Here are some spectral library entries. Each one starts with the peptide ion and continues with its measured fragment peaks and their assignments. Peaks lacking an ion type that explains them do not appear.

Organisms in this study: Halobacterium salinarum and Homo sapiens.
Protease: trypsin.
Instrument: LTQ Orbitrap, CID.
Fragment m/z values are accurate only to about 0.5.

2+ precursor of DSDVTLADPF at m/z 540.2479
263.06(13%) "y2"
378.09(57%) "y3"
389.03(3%) "a4"
417.00(10%) "b4"
449.04(14%) "y4"
500.14(3%) "b5-H2O"
518.19(14%) "b5"
531.33(5%) "p-H2O 2+"
562.08(11%) "y5"
613.14(10%) "b6-H2O"
614.20(2%) "b6-H2O isotope"
631.07(28%) "b6"
663.17(16%) "y6"
684.12(6%) "b7-H2O"
702.12(100%) "b7"
817.15(23%) "b8"
ID confidence: 99%

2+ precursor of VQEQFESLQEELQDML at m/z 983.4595
761.17(65%) "b6"
877.31(21%) "y7"
943.26(61%) "b8-H2O"
961.43(100%) "b8"
1005.41(87%) "y8"
1089.28(69%) "b9"
1118.33(30%) "y9"
1205.32(77%) "y10"
1206.50(34%) "y10 isotope"
1218.48(55%) "b10"
1334.21(31%) "y11"
1347.37(21%) "b11"
1460.41(47%) "b12"
1481.47(38%) "y12"
ID confidence: 99%

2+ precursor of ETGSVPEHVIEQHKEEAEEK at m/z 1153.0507
605.29(8%) "y5"
734.33(9%) "y6"
803.37(18%) "y13 2+"
862.33(10%) "y7"
916.42(100%) "y15 2+"
918.27(10%) "b9-H2O"
965.84(7%) "y16 2+"
999.44(11%) "y8"
1015.65(25%) "b18 2+"
1031.28(12%) "b10-H2O"
1038.13(20%) "y18 2+"
1070.95(43%) "b19-H2O 2+"
1079.98(65%) "b19 2+"
1110.37(8%) "y9-NH3"
1127.32(14%) "y9"
1144.07(32%) "p-H2O 2+"
1256.39(10%) "y10"
1369.52(17%) "y11"
1370.48(8%) "y11 isotope"
1553.61(8%) "b14-H2O"
1605.77(10%) "y13"
1682.85(9%) "b15-H2O"
1811.68(8%) "b16-H2O"
1831.73(12%) "y15"
1832.74(9%) "y15 isotope"
ID confidence: 99%